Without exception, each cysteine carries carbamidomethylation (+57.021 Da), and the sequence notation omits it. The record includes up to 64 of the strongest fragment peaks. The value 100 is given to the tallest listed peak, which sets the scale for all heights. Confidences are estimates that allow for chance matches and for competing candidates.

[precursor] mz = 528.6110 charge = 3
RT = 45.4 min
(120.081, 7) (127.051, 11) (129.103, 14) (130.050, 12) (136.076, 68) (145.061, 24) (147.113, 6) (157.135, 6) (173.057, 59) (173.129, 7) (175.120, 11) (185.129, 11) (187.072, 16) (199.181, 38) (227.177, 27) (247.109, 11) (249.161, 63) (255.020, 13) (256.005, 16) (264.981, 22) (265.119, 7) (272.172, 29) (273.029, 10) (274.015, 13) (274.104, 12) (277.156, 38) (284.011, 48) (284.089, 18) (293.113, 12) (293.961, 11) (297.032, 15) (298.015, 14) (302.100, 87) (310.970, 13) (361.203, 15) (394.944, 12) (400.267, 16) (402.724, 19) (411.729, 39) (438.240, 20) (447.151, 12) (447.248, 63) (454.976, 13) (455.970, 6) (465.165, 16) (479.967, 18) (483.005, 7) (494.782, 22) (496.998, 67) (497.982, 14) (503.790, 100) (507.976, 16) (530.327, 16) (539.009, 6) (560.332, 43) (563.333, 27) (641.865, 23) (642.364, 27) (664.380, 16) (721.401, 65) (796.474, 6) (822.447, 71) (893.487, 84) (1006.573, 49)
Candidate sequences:
* DGQ[Deamidated]YILATGTYKPR (confident)
Mods: deamidation on Q3; Mass error: +7.6 ppm; Explained intensity: 75%; Bonds covered: 12 of 13; Protein match: Nucleolar protein 10 (NOL10, Q9BSC4); Species: Homo sapiens; Order not fixed by the main ion series: D1-G2
Peak assignments:
- y9^2+, 503.790
- b3, 302.100
- y8, 893.487
- y7, 822.447
- Imm-Y, 136.076
- y6, 721.401
- y8^2+, 447.248
- int(YI-28), 249.161
- b2, 173.057
- y9, 1006.573
- y10^2+, 560.332
- y7^2+, 411.729
- int(IL-28), 199.181
- int(YI), 277.156
- y2, 272.172
- y4, 563.333
- y11^2+ isotope, 642.364
- int(IL), 227.177
- a2, 145.061
- y11^2+, 641.865
- y9-18^2+, 494.782
- y8-18^2+, 438.240
- y7-18^2+, 402.724
- b3-18, 284.089
- b4, 465.165
- y3, 400.267
- y5, 664.380
- int(GQ[Deamidated]), 187.072
- y6^2+, 361.203
- b4-18, 447.151
- a3, 274.104
- int(Q[Deamidated]Y), 293.113
- int(LA), 185.129
- y1, 175.120
- int(TY-18), 247.109
- int(TY), 265.119
- int(LA-28), 157.135

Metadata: Sample organism: Homo sapiens. Proteins were digested with trypsin. The data were collected using HCD fragmentation.